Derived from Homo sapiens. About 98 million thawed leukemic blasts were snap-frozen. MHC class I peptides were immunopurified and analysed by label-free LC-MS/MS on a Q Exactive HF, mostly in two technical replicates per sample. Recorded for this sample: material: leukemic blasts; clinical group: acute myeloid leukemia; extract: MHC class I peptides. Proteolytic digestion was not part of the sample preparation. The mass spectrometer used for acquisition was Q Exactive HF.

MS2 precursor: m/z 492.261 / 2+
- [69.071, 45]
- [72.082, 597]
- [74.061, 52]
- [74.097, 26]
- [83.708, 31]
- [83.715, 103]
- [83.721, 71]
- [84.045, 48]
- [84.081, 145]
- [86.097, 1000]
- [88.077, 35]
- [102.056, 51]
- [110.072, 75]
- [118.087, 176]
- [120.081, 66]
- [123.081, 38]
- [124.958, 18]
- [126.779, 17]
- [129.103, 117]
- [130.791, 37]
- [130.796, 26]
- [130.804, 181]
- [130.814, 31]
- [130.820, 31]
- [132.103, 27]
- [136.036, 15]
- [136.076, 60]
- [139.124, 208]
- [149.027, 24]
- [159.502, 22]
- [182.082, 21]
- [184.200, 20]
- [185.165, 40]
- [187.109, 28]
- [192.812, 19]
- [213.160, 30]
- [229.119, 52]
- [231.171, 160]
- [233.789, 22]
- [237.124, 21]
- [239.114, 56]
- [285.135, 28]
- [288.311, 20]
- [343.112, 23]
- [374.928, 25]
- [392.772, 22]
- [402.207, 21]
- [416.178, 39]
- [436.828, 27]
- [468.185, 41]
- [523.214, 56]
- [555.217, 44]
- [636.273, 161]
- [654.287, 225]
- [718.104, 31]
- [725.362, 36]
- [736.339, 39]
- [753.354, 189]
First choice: THNDSVVIV
Probability correct: 0.99
Bond coverage: 6 of 8
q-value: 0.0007
Neutral mass: 982.507 Da
Order taken from the database: T1-H2, N3-D4
Fragment matches:
immonium V	72.082
a1	74.061
immonium L/I	86.097
immonium H	110.072
y1	118.087
int(SV)	187.109
y2-H2O	213.160
y2	231.171
b2	239.114
int(NDSV)	416.178
b4	468.185
b5	555.217
b6-H2O	636.273
b6	654.287
a7	725.362
b7	753.354